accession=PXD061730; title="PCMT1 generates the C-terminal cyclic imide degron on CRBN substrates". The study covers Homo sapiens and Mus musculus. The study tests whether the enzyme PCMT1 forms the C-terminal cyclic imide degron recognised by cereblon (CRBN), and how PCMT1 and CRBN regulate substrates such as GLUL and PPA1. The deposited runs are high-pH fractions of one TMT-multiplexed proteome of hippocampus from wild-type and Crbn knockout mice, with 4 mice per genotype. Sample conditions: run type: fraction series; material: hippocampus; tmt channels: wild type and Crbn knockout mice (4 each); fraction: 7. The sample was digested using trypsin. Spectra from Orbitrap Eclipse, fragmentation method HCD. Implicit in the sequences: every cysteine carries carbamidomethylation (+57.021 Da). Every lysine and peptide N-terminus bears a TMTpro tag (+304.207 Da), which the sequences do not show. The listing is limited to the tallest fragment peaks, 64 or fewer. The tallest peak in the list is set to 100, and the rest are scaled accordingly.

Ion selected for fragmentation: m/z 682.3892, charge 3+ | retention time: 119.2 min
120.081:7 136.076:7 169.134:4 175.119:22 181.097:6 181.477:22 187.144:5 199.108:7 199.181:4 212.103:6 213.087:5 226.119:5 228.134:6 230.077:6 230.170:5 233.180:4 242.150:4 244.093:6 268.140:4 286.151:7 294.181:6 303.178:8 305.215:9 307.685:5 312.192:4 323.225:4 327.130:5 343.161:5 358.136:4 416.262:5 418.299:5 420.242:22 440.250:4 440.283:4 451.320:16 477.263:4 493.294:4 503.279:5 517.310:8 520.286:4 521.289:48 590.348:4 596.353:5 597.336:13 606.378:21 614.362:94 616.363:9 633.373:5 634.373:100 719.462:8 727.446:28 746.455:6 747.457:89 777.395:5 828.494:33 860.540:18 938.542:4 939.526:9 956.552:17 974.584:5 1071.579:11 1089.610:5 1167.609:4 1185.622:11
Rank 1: DTILLNDQTLPTIQR
Confidence: very high, 99%
PTMs: only the fixed ones; Error: -1.5 ppm; Intensity explained: 83%; Backbone bonds with an ion: 14 of 14
Peak assignments: 175.119 (y(1)) | 181.097 (int(PT-H2O)) | 199.108 (int(PT)) | 228.134 (int(LN)) | 230.077 (int(ND)) | 242.150 (int(IQ)) | 244.093 (int(DQ)) | 286.151 (y(2)-NH3) | 294.181 (int(TLP-H2O)) | 303.178 (y(2)) | 305.215 (cleaved tag) | 307.685 (y(5)(2+)) | 312.192 (int(TLP)) | 343.161 (int(LND)) | 358.136 (int(NDQ)) | 416.262 (y(3)) | 420.242 (b(1)) | 440.250 (int(QTLP)) | 493.294 (a(2)) | 503.279 (b(2)-H2O) | 517.310 (y(4)) | 521.289 (b(2)) | 596.353 (y(5)-H2O) | 597.336 (y(5)-NH3) | 606.378 (a(3)) | 614.362 (y(5)) | 616.363 (b(3)-H2O) | 634.373 (b(3)) | 719.462 (a(4)) | 727.446 (y(6)) | 747.457 (b(4)) | 828.494 (y(7)) | 860.540 (b(5)) | 938.542 (y(8)-H2O) | 939.526 (y(8)-NH3) | 956.552 (y(8)) | 974.584 (b(6)) | 1071.579 (y(9)) | 1089.610 (b(7)) | 1167.609 (y(10)-H2O) | 1185.622 (y(10))